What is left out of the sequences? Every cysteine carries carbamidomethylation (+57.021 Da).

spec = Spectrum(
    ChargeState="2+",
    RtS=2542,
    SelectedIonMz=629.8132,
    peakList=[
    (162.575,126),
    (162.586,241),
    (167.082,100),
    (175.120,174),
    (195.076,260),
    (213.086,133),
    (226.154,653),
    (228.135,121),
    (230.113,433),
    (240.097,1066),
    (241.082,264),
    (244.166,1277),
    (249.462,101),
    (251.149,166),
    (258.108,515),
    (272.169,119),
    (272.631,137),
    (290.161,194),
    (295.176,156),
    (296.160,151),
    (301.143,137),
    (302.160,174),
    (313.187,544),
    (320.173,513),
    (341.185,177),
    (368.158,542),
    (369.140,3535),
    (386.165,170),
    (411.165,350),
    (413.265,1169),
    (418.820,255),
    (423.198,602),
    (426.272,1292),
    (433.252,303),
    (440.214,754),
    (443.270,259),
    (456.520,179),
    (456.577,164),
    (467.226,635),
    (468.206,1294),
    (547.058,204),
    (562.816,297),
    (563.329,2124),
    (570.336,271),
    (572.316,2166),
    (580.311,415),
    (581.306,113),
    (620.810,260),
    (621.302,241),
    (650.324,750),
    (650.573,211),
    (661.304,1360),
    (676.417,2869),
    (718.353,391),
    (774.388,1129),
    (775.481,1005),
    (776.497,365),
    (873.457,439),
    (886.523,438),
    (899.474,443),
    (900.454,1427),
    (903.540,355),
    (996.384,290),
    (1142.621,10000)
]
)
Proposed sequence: QEQVIHLS[+79.9663]PK
Assignment confidence: 99%
Other contenders: none
Modifications: phosphorylation on S8
Molecular formula: C52H88N15O19P
Theoretical neutral mass: 1257.6119 Da
Precursor error: -0.0 ppm
Backbone bonds with an ion: 6 of 9
Precursor neutral mass: 1257.612 Da
Fragment ions: y2 = 244.166 | y3 = 411.165 | y5 = 661.304 | y6 = 774.388 | y7 = 873.457 | b2 = 258.108 | b3 = 386.165 | y2-H2O = 226.154 | y3-H3PO4 = 313.187 | y4-H3PO4 = 426.272 | y5-H3PO4 = 563.329 | y6-H3PO4 = 676.417 | y7-H3PO4 = 775.481 | y8-H3PO4 = 903.540 | b2-H2O = 240.097 | b2-NH3 = 241.082 | b3-H2O = 368.158 | b3-NH3 = 369.140 | b4-H2O = 467.226 | b4-NH3 = 468.206 | b5-H2O = 580.311 | b6-NH3 = 718.353 | a2 = 230.113 | parent-H2O^2 = 620.810 | parent-NH3^2 = 621.302 | internal QV = 228.135 | internal IH = 251.149

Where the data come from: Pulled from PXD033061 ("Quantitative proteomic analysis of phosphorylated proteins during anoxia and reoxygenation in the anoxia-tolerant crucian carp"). The sample originates from Carassius carassius. Conditions of this sample: material: brain; extract: phosphopeptides (TiO2 enrichment). Protease: trypsin. The spectra were recorded on Q Exactive.